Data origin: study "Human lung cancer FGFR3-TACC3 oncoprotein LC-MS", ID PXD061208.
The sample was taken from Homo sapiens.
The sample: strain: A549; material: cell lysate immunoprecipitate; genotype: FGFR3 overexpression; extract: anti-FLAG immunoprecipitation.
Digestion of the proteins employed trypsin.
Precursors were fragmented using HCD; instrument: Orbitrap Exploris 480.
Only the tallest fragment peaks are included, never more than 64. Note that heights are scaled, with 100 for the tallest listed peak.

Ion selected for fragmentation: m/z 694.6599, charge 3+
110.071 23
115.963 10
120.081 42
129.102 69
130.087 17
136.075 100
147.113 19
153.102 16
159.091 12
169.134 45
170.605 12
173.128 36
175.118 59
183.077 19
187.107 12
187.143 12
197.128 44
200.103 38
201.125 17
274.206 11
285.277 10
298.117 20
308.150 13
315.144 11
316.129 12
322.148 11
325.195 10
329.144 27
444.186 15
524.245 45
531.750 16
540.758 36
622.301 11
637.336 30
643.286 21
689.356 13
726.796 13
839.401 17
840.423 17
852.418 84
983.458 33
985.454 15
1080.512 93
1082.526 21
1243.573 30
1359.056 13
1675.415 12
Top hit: AQEWQPVYPMSQLSFDR
Assignment confidence: 0.99
Theoretical neutral mass: 2080.9677 Da | Mass error: -4.7 ppm | Intensity explained: 69% | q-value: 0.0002 | Protein: Tyrosine-protein kinase JAK1 (JAK1, P23458) | Position in protein: 561-577 | Taxon: Homo sapiens | Order taken from the database: A1-Q2, W4-Q5, P6-V7, S11-L13, S14-D16
Peak identities:
  175.118 y_1
  524.245 y_4
  852.418 y_7
  983.458 y_8
  1080.512 y_9
  540.758 y_9^2
  1243.573 y_10
  200.103 b_2
  329.144 b_3
  643.286 b_5
  839.401 b_7
  531.750 y_9-18^2
  183.077 b_2-17
  169.134 int PV-28
  173.128 int LS-28
  197.128 int PV
  201.125 int LS
  298.117 int EW-18
  315.144 int WQ
  316.129 int EW
  444.186 int QEW
  120.081 immonium F
  136.075 immonium Y
  159.091 immonium W